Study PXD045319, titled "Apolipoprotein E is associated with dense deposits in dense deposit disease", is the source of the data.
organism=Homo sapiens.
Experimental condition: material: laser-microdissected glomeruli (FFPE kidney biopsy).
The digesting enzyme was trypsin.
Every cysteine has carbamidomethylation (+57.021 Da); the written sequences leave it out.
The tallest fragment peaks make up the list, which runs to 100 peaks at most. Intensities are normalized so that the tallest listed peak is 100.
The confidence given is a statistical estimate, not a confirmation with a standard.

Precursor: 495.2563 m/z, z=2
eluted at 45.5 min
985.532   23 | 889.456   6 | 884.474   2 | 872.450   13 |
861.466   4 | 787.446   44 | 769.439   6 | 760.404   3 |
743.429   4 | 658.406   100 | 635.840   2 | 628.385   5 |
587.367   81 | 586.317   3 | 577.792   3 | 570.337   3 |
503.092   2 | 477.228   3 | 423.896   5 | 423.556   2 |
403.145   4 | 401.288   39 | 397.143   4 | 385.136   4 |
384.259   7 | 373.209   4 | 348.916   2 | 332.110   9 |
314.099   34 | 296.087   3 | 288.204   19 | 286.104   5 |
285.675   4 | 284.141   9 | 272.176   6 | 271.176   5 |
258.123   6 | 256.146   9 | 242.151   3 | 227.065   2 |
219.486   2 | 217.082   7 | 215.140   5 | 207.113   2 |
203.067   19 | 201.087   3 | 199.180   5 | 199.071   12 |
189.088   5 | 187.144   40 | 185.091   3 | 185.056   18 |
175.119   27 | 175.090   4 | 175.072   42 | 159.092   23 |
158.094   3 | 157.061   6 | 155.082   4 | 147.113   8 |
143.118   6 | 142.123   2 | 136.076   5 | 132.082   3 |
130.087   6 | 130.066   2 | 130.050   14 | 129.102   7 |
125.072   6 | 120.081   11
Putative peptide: DSEAWLLR [almost certain]
Calculated monoisotopic mass: 988.4978 Da
Intensity explained: 66%
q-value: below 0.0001
From protein: Protein crumbs homolog 2 (CRB2, Q5IJ48)
Position in protein: 904-911
Observed mass: 988.498 Da
Ions assigned:
* 158.094 = y(1)-NH3+
* 159.092 = imm W
* 175.072 = a(2)+
* 175.119 = y(1)+
* 185.056 = b(2)-H2O+
* 189.088 = internal SE-CO
* 199.071 = internal SE-H2O
* 201.087 = internal EA
* 203.067 = b(2)+
* 217.082 = internal SE
* 258.123 = internal AW
* 271.176 = y(2)-NH3+
* 285.675 = y(4)-NH3++
* 288.204 = y(2)+
* 314.099 = b(3)-H2O+
* 332.110 = b(3)+
* 384.259 = y(3)-NH3+
* 385.136 = b(4)-H2O+
* 401.288 = y(3)+
* 403.145 = b(4)+
* 570.337 = y(4)-NH3+
* 587.367 = y(4)+
* 658.406 = y(5)+
* 769.439 = y(6)-H2O+
* 787.446 = y(6)+